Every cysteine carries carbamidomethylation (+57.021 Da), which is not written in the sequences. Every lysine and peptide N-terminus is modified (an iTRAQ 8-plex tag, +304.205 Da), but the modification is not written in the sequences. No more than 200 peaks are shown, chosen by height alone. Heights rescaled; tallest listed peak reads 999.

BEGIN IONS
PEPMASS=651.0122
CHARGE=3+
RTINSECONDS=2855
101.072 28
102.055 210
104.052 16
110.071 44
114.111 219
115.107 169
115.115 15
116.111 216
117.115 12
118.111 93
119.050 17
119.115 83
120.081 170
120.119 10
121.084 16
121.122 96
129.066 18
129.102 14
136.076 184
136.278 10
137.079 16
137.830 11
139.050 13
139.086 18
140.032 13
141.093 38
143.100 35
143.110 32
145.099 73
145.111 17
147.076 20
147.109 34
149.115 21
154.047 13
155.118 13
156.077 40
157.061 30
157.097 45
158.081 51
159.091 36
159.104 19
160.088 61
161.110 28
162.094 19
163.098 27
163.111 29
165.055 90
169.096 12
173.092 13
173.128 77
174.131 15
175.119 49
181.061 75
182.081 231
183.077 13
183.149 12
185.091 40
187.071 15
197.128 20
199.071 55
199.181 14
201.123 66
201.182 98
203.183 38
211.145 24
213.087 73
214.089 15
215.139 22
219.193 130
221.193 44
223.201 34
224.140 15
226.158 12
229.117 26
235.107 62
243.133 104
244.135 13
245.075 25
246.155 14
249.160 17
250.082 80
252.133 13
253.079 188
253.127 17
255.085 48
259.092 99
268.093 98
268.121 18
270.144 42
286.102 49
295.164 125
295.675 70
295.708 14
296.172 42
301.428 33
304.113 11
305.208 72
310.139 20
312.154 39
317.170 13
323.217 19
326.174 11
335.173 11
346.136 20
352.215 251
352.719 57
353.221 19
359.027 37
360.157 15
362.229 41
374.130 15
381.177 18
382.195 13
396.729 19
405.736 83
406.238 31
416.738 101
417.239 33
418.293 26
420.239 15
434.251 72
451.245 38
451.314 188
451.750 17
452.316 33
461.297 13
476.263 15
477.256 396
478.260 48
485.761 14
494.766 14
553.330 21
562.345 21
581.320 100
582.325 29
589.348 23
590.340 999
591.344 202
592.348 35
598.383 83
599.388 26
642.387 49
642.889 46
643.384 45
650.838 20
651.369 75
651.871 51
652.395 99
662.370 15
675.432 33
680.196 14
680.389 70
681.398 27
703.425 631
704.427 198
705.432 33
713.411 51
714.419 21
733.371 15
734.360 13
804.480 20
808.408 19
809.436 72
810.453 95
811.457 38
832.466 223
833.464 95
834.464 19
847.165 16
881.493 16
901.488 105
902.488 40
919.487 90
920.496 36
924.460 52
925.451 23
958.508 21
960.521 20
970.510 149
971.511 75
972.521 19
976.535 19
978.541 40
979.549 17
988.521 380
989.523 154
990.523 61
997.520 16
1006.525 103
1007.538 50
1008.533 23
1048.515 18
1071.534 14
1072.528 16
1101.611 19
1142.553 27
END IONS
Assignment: EFVENFAPDFK - probable, 90%
Monoisotopic mass: 1950.0348 Da | Precursor error: -10.3 ppm | Backbone bonds with an ion: 9 of 10 | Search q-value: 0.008 | From protein: Dystroglycan 1 (C7M84_010936, A0A3R7M210) | Residues: 813-823 | Organism: Penaeus vannamei | Neutral mass: 1950.015 Da | Residues whose order the peaks leave open: N5-F6
Peaks accounted for: y1 451.314; y1++ 226.158; y2 598.383; y3 713.411; y4 810.453; y4++ 405.736; y5 881.493; b1 434.251; b2 581.320; b3 680.389; b4 809.436; y4-H2O++ 396.729; b3-H2O 662.370; a2 553.330; imm(E) 102.055; whole tag 305.208; reporter 114.111; reporter 115.107; reporter 115.115; reporter 116.111; reporter 117.115; reporter 118.111; reporter 119.115; reporter 120.119; reporter 121.122; y4++ M+1 406.238; y1 M+1 452.316; b2 M+1 582.325; y2 M+1 599.388; b3 M+1 681.398; y3 M+1 714.419; y4 M+1 811.457

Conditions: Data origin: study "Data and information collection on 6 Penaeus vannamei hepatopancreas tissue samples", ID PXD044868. This one is from Penaeus vannamei. Sample details: material: hepatopancreas; treatment: white spot syndrome virus infection; time: 12 h post infection. The digestion used trypsin. Run on Q Exactive HF.